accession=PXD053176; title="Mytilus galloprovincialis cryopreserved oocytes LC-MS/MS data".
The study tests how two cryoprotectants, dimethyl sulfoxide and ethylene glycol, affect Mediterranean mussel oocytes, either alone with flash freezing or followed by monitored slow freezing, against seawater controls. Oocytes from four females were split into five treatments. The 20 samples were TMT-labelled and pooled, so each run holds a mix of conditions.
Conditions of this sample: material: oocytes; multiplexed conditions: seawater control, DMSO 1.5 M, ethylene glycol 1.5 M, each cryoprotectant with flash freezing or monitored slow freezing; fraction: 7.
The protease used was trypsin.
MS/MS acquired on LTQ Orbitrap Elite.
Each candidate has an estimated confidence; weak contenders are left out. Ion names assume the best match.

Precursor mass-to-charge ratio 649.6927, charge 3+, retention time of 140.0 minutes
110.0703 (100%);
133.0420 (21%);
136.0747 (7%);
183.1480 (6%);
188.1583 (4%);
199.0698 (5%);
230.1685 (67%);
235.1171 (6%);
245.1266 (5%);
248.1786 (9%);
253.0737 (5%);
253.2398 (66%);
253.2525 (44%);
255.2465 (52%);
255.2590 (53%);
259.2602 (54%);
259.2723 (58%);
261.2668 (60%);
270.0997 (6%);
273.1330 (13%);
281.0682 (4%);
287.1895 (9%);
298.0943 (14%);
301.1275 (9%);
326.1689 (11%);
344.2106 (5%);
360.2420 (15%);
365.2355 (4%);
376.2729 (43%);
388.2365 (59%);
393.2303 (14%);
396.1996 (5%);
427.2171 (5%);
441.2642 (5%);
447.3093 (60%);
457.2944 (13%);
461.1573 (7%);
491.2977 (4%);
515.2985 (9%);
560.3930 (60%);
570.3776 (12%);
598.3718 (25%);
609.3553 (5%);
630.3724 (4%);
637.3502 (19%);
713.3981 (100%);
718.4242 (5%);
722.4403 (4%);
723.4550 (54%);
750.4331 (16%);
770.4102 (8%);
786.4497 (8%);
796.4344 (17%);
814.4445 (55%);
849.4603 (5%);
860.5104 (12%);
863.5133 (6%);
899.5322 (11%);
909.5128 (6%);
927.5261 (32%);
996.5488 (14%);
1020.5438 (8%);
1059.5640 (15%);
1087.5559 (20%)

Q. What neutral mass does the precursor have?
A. Taking the proton mass 1.00728 off the m/z and then multiplying by 3 gives 1946.056 Da.

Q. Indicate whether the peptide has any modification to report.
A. Yes, it carries a TMT 6/10/11-plex tag on the N-terminus, carbamidomethylation on C8 and a TMT 6/10/11-plex tag on K13.

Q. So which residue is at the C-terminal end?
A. Lysine, i.e. K.

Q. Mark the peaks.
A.
* 110.0703 = imm. H
* 133.0420 = imm. C(cam)
* 136.0747 = imm. Y
* 230.1685 = cleaved tag
* 270.0997 = internal C[+57.0215]H-CO
* 273.1330 = internal HY-CO
* 287.1895 = b1
* 298.0943 = internal C[+57.0215]H
* 301.1275 = internal HY
* 326.1689 = internal PID
* 360.2420 = a2
* 376.2729 = y1
* 388.2365 = b2
* 427.2171 = internal TPID
* 447.3093 = y2
* 457.2944 = a3
* 461.1573 = internal C[+57.0215]HY
* 560.3930 = y3
* 570.3776 = a4
* 598.3718 = b4
* 713.3981 = b5
* 723.4550 = y4
* 786.4497 = a6
* 796.4344 = b6-H2O
* 814.4445 = b6
* 860.5104 = y5
* 899.5322 = a7
* 909.5128 = b7-H2O
* 927.5261 = b7
* 1020.5438 = y6
* 1059.5640 = a8
* 1087.5559 = b8

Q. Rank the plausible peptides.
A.
1) [+229.1629]-GTPIDTLC[+57.0215]HYLAK[+229.1629] - secure, 99%

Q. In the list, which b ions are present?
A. b1, b2, b4, b5, b6, b7 and b8.

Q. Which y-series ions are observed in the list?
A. y1, y2, y3, y4, y5 and y6.

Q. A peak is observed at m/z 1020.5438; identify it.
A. mz=1020.5438; ion=y6; description=the last 6 residues (CHYLAK), charge 1+